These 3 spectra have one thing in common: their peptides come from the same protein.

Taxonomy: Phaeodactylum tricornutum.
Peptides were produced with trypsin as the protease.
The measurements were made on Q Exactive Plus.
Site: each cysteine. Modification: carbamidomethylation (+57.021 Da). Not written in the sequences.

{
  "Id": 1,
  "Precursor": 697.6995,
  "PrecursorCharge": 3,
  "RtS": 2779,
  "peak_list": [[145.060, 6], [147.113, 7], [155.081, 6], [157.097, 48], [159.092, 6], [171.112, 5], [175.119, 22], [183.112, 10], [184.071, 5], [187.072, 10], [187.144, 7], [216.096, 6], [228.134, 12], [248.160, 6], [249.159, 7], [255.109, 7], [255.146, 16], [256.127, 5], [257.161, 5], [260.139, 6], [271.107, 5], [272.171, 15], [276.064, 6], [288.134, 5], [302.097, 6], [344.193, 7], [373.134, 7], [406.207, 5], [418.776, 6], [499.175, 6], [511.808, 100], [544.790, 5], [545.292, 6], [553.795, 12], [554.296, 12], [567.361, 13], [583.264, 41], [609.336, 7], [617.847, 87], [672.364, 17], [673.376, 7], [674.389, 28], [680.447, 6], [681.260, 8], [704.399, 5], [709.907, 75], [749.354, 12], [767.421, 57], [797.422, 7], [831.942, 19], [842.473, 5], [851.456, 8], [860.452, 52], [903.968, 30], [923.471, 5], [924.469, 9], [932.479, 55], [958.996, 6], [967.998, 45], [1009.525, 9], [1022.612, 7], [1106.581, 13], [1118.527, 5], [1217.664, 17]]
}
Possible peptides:
* GVAGSGEDALPDGERLPVVPR [0.99]
Marked peaks: 511.808 -> y9 2+, 617.847 -> y11 2+, 709.907 -> y13 2+, 767.421 -> y14 2+, 932.479 -> y18 2+, 860.452 -> y16 2+, 157.097 -> b2, 967.998 -> y19 2+, 903.968 -> y17 2+, 674.389 -> y12 2+, 175.119 -> y1, 831.942 -> y15 2+, 1217.664 -> y11-NH3, 255.146 -> y2-NH3, 272.171 -> y2, 567.361 -> y5, 228.134 -> b3, 187.072 -> internal GE, 851.456 -> y16-H2O 2+, 609.336 -> y11-NH3 2+, 1022.612 -> y9, 373.134 -> internal GEDA, 145.060 -> internal GS, 418.776 -> y7 2+, 680.447 -> y6, 216.096 -> internal AGS, 302.097 -> internal GED, 958.996 -> b20 2+, 923.471 -> y18-H2O 2+, 171.112 -> internal VA

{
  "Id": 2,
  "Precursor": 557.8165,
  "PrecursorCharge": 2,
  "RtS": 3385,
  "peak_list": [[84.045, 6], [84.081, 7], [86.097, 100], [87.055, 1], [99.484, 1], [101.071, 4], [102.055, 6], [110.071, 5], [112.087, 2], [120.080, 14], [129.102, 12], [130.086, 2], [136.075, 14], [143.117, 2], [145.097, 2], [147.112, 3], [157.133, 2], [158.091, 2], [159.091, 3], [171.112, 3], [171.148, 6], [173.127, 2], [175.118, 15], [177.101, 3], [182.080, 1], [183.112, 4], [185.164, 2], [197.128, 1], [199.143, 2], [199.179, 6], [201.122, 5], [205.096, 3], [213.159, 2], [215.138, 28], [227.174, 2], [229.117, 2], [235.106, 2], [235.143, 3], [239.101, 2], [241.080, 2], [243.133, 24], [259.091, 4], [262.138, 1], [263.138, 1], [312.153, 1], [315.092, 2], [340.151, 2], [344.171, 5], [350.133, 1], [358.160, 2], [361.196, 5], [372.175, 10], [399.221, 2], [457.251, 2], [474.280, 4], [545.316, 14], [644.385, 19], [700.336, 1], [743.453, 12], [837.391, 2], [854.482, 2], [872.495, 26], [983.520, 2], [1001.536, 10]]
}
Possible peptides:
* IEEVVALWR [0.99]
Marked peaks: 86.097 -> immonium L/I, 215.138 -> a2, 872.495 -> y7, 243.133 -> b2, 644.385 -> y5, 175.118 -> y1, 545.316 -> y4, 743.453 -> y6, 1001.536 -> y8, 372.175 -> b3, 171.148 -> internal VV-CO, 84.045 -> immonium E-H2O, 102.055 -> immonium E, 344.171 -> y2-NH3, 361.196 -> y2, 201.122 -> internal EV-CO, 259.091 -> internal EE, 474.280 -> y3, 159.091 -> immonium W, 171.112 -> internal VA, 158.091 -> y1-NH3, 229.117 -> internal EV, 199.143 -> internal VV, 143.117 -> internal VA-CO, 358.160 -> internal EEV, 854.482 -> y7-H2O, 399.221 -> internal EVVA, 340.151 -> internal EEV-H2O, 457.251 -> y3-NH3, 983.520 -> y8-H2O, 112.087 -> immonium R-NH3, 241.080 -> internal EE-H2O

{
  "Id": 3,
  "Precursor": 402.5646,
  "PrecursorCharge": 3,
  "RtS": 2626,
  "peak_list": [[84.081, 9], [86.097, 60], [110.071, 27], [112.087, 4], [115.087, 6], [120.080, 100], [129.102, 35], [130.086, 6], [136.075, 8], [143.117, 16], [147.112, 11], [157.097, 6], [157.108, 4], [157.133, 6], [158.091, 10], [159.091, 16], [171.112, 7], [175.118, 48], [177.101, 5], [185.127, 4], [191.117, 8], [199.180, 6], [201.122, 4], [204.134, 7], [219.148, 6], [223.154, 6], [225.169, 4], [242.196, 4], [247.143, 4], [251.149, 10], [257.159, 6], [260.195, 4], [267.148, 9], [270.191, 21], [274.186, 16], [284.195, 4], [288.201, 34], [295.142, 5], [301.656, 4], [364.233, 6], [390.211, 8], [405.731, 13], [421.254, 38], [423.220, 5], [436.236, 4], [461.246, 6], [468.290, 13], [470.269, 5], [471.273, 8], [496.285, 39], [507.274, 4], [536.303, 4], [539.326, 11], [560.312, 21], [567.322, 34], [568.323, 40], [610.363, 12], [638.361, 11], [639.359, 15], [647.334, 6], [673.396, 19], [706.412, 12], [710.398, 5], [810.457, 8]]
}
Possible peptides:
* RLPEAAFFVR [0.99]
Marked peaks: 120.080 -> immonium F, 86.097 -> immonium L/I, 175.118 -> y1, 568.323 -> y4, 496.285 -> b4, 421.254 -> y3, 567.322 -> b5, 270.191 -> b2, 274.186 -> y2, 639.359 -> y5, 468.290 -> a4, 610.363 -> a6, 539.326 -> a5, 638.361 -> b6, 158.091 -> y1-NH3, 267.148 -> internal FF-CO, 257.159 -> y2-NH3, 219.148 -> internal FV-CO, 710.398 -> y6, 295.142 -> internal FF, 157.108 -> y1-H2O, 112.087 -> immonium R-NH3, 242.196 -> a2, 247.143 -> internal FV
Probably co-isolated: VALLHLGSLGAR/3 at m/z 402.92, with 171.112 -> b2, 284.195 -> b3, 560.312 -> y6, 673.396 -> y7, 810.457 -> y8

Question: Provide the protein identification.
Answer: Coatomer subunit beta' (COPbeta2, B7FZS9).

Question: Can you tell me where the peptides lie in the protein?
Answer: GVAGSGEDALPDGERLPVVPR (329-349), RLPEAAFFVR (770-779), IEEVVALWR (786-794).

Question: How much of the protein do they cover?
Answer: Covered: 40 of 962 residues = 4%.